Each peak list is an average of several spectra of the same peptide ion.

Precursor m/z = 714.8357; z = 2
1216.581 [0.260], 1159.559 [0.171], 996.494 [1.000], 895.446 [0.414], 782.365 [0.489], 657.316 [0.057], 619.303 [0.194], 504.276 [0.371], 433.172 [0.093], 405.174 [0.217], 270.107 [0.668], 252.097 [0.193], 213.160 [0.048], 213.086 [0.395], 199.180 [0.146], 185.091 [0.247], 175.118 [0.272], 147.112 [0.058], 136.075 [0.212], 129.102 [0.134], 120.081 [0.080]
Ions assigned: y(8) = 996.494, b(3) = 270.107, y(6) = 782.365, y(7) = 895.446, b(2) = 213.086, y(4) = 504.276, y(1) = 175.118, y(10) = 1216.581, a(2) = 185.091, a(4) = 405.174, immonium Y = 136.075, y(5) = 619.303, b(3)-H2O = 252.097, y(9) = 1159.559, b(4) = 433.172, y(11)++ = 657.316
Putative IDs:
* DPGYTLYDLSER [99%]
Theoretical neutral mass: 1427.6569 Da | Residues whose order the peaks leave open: L9-E11

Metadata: The sample was obtained from Escherichia coli. MS2 fragmentation method: HCD.